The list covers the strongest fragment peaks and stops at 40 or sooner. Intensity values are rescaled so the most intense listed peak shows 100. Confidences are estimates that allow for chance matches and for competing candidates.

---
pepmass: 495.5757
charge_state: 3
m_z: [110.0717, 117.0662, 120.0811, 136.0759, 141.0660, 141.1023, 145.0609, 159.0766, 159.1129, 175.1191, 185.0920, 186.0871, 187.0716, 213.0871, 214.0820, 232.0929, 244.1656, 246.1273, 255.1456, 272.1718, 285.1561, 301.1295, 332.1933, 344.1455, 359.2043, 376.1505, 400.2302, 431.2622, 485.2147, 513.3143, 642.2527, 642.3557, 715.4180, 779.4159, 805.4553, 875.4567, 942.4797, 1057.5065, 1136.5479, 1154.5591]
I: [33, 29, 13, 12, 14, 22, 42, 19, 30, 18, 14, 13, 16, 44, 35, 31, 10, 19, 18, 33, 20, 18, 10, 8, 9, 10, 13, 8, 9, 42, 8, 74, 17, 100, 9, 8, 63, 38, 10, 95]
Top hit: SGSVPDYHELQPR - 0.99
Mods: none
Molecular formula: C64H97N19O22
Calculated monoisotopic mass: 1483.7056 Da
Matched intensity: 76%
Backbone bonds with an ion: 11 of 12
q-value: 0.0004
Order taken from the database: S1-G2
Fragment annotation: 175.1191 is y1, 272.1718 is y2, 400.2302 is y3, 513.3143 is y4, 642.3557 is y5, 779.4159 is y6, 942.4797 is y7, 1057.5065 is y8, 1154.5591 is y9, 145.0609 is b2, 232.0929 is b3, 255.1456 is y2-NH3, 1136.5479 is y9-H2O, 214.0820 is b3-H2O, 117.0662 is a2, 185.0920 is int PD-CO, 213.0871 is int PD, 301.1295 is int YH, 376.1505 is int PDY, 642.2527 is int PDYHE, 110.0717 is H immonium, 136.0759 is Y immonium

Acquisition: Organisms in this study: Spodoptera frugiperda and Trichoplusia ni. Sample details: strain: Sf21; material: cells; extract: tryptic peptides, high pH reversed-phase prefractionated; method: MaxQuant Andromeda peak list, HCD FTMS. Protease for the digest: trypsin. Multiply charged fragments may be listed at their singly charged m/z, since the data were charge-deconvoluted.